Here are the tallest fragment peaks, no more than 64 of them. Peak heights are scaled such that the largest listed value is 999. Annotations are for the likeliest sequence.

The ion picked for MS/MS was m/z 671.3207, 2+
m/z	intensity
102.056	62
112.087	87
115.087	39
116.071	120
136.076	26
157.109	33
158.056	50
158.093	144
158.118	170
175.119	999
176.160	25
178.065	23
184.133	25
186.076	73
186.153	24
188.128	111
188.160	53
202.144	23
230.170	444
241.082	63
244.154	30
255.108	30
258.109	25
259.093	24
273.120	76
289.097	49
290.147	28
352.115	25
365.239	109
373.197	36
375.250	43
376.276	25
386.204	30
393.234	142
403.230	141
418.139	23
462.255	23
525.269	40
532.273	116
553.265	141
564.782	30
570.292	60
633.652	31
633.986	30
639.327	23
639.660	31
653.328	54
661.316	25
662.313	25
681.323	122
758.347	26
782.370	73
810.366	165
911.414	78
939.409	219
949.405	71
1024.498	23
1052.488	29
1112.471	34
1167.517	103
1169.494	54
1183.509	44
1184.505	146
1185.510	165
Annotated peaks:
102.056,imm. E
112.087,imm. R-NH3
136.076,imm. Y
157.109,y1-H2O
158.093,y1-NH3
175.119,y1
230.170,cleaved tag
241.082,int EE-H2O
258.109,int QE
259.093,int EE
273.120,y2-NH3
289.097,int C[Carbamidomethyl]Q
290.147,y2
365.239,a1
386.204,y3-NH3
393.234,b1
403.230,y3
418.139,int C[Carbamidomethyl]QE
525.269,a2
532.273,y4
553.265,b2
653.328,a3
661.316,y5
662.313,precursor-H2O^2
681.323,b3
782.370,a4
810.366,b4
911.414,a5
939.409,b5
949.405,y7
1024.498,a6
1052.488,b6
1167.517,b7
Match: [TMT6plex]-YC[Carbamidomethyl]QEELDR
Confidence: 99%
Modifications: a TMT 6/10/11-plex tag on the N-terminus and carbamidomethylation on C2; Formula: C53[13C]4H89N14[15N]O20S; Error: +2.6 ppm; Backbone bonds with an ion: 7 of 7; Order not fixed by the main ion series: none

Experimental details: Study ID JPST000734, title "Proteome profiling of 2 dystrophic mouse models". Organism: Mus musculus. Experimental condition: strain: C57BL/6 background; material: tibialis anterior muscle; health: mixed: healthy and Duchenne muscular dystrophy models; multiplexed genotypes: wild type, mdx, mdx52 (3 mice each); fraction: IEF fraction 27. Peptides were generated by digestion with trypsin. Precursors were fragmented using HCD; instrument: Q Exactive.